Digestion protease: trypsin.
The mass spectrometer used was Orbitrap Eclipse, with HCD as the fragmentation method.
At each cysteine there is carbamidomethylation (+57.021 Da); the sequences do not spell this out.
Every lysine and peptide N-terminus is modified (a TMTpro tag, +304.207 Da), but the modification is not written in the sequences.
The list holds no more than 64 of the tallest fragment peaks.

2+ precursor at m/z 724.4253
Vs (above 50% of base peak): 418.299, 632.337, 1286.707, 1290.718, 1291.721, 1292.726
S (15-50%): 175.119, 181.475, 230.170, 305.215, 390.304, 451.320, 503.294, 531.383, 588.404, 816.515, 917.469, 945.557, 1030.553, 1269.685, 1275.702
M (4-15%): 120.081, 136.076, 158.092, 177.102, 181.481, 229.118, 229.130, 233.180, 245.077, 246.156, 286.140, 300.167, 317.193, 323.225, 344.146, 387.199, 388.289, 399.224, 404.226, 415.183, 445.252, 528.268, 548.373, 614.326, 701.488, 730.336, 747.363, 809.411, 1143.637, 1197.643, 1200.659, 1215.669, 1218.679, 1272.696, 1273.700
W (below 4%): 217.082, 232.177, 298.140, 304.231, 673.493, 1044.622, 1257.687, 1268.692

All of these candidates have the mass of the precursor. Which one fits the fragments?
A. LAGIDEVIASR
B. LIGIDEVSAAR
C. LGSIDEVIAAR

LIGIDEVSAAR, candidate B. Matched b and y ions by option: 3 for A, 16 for B and 5 for C.

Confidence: 0.99
Fragment matches: 632.337: y6, 418.299: b1, 175.119: y1, 503.294: y5, 1030.553: y10, 305.215: tag ion, 390.304: a1, 917.469: y9, 945.557: b6, 588.404: b3, 816.515: b5, 531.383: b2, 158.092: y1-NH3, 701.488: b4, 747.363: y7, 229.130: y2-NH3, 245.077: internal DE, 614.326: y6-H2O, 415.183: internal GIDE, 317.193: y3, 404.226: y4, 399.224: internal IGID, 286.140: internal GID, 246.156: y2, 730.336: y7-NH3, 387.199: y4-NH3, 300.167: y3-NH3, 229.118: internal ID, 344.146: internal DEV, 1044.622: b7, 217.082: internal DE-CO, 673.493: a4